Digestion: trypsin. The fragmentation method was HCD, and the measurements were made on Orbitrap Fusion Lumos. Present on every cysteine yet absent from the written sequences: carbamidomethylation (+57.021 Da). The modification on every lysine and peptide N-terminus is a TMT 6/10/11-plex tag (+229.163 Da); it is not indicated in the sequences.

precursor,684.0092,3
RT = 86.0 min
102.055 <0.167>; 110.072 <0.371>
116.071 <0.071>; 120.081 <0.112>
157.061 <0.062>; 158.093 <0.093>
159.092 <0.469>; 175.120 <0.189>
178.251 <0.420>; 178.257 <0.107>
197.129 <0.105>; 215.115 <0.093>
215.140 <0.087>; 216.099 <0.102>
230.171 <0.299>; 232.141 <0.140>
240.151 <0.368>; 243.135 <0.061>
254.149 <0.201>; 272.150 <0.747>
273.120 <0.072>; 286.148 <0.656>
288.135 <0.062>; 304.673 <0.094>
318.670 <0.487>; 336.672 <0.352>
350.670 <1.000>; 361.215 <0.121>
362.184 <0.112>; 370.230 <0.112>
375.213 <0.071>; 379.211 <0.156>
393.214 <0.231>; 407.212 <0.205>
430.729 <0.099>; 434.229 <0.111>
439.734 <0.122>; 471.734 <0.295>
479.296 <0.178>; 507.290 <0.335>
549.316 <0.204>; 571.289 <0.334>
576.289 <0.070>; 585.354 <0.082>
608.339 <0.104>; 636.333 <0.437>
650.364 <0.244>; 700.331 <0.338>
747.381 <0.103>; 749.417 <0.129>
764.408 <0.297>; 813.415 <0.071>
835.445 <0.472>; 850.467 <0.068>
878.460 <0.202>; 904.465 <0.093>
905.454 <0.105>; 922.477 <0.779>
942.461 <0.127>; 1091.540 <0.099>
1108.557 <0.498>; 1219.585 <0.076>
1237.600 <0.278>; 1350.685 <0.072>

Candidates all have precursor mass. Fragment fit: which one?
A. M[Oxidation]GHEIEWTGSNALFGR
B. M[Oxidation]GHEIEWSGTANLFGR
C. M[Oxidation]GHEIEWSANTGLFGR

The peptide is M[Oxidation]GHEIEWSANTGLFGR (C). b and y ions matched to peaks: 17 for A, 17 for B and 20 for C.

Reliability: 99%
Fragment assignments: 350.670 (b4++); 922.477 (y9); 286.148 (b3++); 1108.557 (y10); 835.445 (y8); 159.092 (imm. W); 636.333 (b4-CH4SO); 110.072 (imm. H); 700.331 (b4); 507.290 (b3-CH4SO); 571.289 (b3); 230.171 (whole tag); 764.408 (y7); 471.734 (b6++); 1237.600 (y11); 650.364 (y6); 407.212 (b5++); 549.316 (y5); 878.460 (b6-CH4SO); 175.120 (y1); 102.055 (imm. E); 379.211 (y3); 232.141 (y2); 749.417 (b5-CH4SO); 942.461 (b6); 120.081 (imm. F); 370.230 (b2-CH4SO); 362.184 (y3-NH3); 434.229 (b2); 905.454 (y9-NH3); 747.381 (y7-NH3); 216.099 (internal NT); 1091.540 (y10-NH3); 215.115 (y2-NH3); 904.465 (y9-H2O); 158.093 (y1-NH3); 215.140 (internal EI-CO); 1219.585 (y11-H2O); 1350.685 (y12); 273.120 (internal SAN); 813.415 (b5); 243.135 (internal EI)